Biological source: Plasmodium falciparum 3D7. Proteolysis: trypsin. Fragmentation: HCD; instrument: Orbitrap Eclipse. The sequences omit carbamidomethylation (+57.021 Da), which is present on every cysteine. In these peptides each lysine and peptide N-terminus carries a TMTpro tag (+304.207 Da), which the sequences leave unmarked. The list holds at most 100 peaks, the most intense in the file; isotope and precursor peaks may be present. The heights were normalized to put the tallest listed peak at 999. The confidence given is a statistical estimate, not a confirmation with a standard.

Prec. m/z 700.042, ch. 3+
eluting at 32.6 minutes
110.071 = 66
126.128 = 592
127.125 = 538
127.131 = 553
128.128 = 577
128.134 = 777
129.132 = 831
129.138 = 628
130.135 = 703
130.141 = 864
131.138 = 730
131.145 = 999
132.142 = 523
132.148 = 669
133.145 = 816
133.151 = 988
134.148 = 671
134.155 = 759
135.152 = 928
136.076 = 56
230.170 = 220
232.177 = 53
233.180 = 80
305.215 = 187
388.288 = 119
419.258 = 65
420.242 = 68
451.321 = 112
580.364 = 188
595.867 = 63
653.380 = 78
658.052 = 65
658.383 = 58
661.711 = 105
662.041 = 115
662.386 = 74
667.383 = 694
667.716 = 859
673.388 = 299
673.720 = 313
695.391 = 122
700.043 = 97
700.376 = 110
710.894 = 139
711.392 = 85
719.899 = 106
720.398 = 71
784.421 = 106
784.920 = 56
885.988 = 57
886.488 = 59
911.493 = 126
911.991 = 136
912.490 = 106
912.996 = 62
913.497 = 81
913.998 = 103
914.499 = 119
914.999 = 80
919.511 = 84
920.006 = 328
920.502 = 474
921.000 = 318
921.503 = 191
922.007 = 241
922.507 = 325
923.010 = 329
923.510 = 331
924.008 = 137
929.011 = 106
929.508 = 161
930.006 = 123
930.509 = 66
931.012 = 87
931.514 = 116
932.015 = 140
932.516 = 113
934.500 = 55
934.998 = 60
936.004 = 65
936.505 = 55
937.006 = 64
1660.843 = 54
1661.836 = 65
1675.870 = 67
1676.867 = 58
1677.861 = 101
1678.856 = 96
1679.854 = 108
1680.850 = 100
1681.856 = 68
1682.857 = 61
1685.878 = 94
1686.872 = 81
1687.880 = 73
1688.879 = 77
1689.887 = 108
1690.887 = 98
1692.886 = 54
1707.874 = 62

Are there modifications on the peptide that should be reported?
Yes (phosphorylation on S5).

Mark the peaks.
reporter ion 131.15
reporter ion 133.15
reporter ion 135.15
reporter ion 130.14
prec-H3PO4+++ iso1 667.72
reporter ion 129.13
reporter ion 133.15
reporter ion 128.13
reporter ion 134.16
reporter ion 131.14
reporter ion 130.14
prec-H3PO4+++ 667.38
reporter ion 134.15
reporter ion 132.15
reporter ion 129.14
reporter ion 126.13
reporter ion 128.13
reporter ion 127.13
reporter ion 127.13
reporter ion 132.14
y2+ 580.36
cleaved tag 305.22
b7-H3PO4++ 710.89
y3+ 695.39
y1+ 451.32
prec+++ iso1 700.38
y8+ 1679.85
y8+ iso1 1680.85
prec+++ 700.04
b7-H3PO4++ iso1 711.39
b6-H3PO4++ 653.38
y8+ iso2 1681.86
b1+ 419.26
b5-H3PO4++ 595.87
y8+ iso3 1682.86

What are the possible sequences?
- NNKRS[Phospho]DDEK (0.99)

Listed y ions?
y1, y2, y3 and y8.

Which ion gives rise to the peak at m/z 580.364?
The peak at m/z 580.364 is assigned to y2+, which represents the last 2 residues (EK), charge 1+.

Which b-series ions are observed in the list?
b1.

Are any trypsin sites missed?
Uncut after K3 and R4; total 2.